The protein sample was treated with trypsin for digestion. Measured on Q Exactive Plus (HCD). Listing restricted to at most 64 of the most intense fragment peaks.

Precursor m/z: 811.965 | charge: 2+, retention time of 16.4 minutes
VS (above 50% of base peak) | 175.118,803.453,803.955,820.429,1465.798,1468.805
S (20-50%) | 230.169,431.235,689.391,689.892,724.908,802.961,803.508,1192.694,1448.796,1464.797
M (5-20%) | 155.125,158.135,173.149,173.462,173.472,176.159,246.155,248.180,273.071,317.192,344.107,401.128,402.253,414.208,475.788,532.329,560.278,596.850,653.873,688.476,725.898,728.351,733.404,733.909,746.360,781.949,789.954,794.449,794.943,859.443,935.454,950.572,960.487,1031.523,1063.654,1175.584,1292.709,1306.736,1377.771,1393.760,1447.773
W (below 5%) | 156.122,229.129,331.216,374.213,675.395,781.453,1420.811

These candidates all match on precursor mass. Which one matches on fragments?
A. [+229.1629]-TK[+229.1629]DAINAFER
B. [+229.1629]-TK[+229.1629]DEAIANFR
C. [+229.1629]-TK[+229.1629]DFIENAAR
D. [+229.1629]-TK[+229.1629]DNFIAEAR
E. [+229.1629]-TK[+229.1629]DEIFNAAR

C; [+229.1629]-TK[+229.1629]DFIENAAR. b and y ions that find a matching peak: 9 for A, 9 for B, 20 for C, 12 for D and 18 for E.

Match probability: 0.99
What each peak is: 175.118 is y1, 229.129 is y2-NH3, 230.169 is tag ion, 246.155 is y2, 317.192 is y3, 331.216 is b1, 414.208 is y4-NH3, 431.235 is y4, 532.329 is b5 2+, 560.278 is y5, 596.850 is b6 2+, 653.873 is b7 2+, 688.476 is b2, 689.391 is b8 2+, 689.892 is b8 2+ iso1, 724.908 is b9 2+, 802.961 is precursor-H2O 2+, 803.453 is precursor-NH3 2+, 803.955 is precursor-NH3 2+ iso1, 820.429 is y7, 935.454 is y8, 950.572 is b4, 1063.654 is b5, 1192.694 is b6, 1292.709 is y9, 1306.736 is b7, 1377.771 is b8